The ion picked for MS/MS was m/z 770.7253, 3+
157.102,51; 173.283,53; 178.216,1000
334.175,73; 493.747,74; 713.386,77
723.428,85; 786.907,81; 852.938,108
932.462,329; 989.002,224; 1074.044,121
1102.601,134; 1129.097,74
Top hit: YGIIC[Carbamidomethyl]MEDLIHEIYTVGKR - 90%
Molecular formula: C103H164N26O30S2; Matched intensity: 45%; Bond coverage: 6 of 18; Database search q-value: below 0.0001; Measured neutral mass: 2309.154 Da
Assignments:
157.102,51 "?"; 173.283,53 "?"; 178.216,1000 "?"
334.175,73 "b3"; 493.747,74 "?"; 713.386,77 "y12-H2O++"
723.428,85 "y6"; 786.907,81 "y13++"; 852.938,108 "?"
932.462,329 "y15++"; 989.002,224 "y16++"; 1074.044,121 "y18++"
1102.601,134 "y9"; 1129.097,74 "?"

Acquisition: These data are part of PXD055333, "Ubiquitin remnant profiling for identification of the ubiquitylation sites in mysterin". Material from Homo sapiens was analysed. Sample details: strain: HEK293T; material: cells; extract: K-ε-GG ubiquitin remnant peptide enrichment. The protease here was trypsin. The mass spectrometer used was Orbitrap Fusion Lumos, with HCD as the fragmentation method.